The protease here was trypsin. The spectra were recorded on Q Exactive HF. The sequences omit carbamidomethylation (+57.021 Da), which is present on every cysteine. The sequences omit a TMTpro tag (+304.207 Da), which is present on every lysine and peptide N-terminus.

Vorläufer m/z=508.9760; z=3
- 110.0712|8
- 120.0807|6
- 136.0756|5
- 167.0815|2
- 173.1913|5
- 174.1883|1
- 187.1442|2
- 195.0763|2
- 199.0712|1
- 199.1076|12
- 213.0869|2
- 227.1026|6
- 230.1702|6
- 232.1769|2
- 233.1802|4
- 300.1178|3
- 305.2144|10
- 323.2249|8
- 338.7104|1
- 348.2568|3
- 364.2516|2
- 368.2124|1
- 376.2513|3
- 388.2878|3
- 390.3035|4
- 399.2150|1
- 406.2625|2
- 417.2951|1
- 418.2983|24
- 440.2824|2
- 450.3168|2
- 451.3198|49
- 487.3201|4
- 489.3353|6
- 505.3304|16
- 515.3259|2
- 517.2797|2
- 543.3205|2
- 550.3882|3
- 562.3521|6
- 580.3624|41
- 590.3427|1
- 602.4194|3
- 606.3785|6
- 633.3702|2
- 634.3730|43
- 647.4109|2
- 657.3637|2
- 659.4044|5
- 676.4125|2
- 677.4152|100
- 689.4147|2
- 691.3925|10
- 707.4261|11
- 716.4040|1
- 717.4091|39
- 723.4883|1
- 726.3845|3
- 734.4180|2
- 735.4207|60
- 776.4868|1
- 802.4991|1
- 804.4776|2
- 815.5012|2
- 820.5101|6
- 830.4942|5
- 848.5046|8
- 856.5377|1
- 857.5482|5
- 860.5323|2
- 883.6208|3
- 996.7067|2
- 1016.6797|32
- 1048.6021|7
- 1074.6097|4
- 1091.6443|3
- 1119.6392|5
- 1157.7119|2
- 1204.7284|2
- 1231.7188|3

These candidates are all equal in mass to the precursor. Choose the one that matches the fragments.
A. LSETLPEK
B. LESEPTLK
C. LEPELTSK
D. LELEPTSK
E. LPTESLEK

(A)

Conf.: near certain, 99%
Matched peaks: y1 = 451.3198; y2 = 580.3624; y3 = 677.4152; b1 = 418.2983; b2 = 505.3304; b3 = 634.3730; b4 = 735.4207; b5 = 848.5046; b7 = 1074.6097; y2-H2O = 562.3521; y3-H2O = 659.4044; b2-H2O = 487.3201; b4-H2O = 717.4091; b5-H2O = 830.4942; a1 = 390.3035; a3 = 606.3785; a4 = 707.4261; a5 = 820.5101; PE-CO internal = 199.1076; PE internal = 227.1026; tag ion = 305.2144